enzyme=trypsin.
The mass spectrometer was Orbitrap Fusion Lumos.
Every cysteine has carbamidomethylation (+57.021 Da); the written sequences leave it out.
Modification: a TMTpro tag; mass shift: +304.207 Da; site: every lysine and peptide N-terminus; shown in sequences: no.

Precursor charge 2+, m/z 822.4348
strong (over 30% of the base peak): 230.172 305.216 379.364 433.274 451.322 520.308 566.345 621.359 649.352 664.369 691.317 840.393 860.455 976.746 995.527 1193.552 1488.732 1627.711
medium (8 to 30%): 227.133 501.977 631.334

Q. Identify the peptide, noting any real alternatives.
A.
1. QSEPNSMDK | 99%

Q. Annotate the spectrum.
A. 305.216 intact tag, 433.274 b1, 451.322 y1, 520.308 b2, 566.345 y2, 621.359 a3, 631.334 b3-H2O, 649.352 b3, 860.455 b5, 995.527 y6, 1193.552 b8

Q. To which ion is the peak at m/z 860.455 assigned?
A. The peak at m/z 860.455 comes from b5, that is, the first 5 residues (QSEPN), charge 1+.

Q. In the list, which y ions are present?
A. y1, y2 and y6.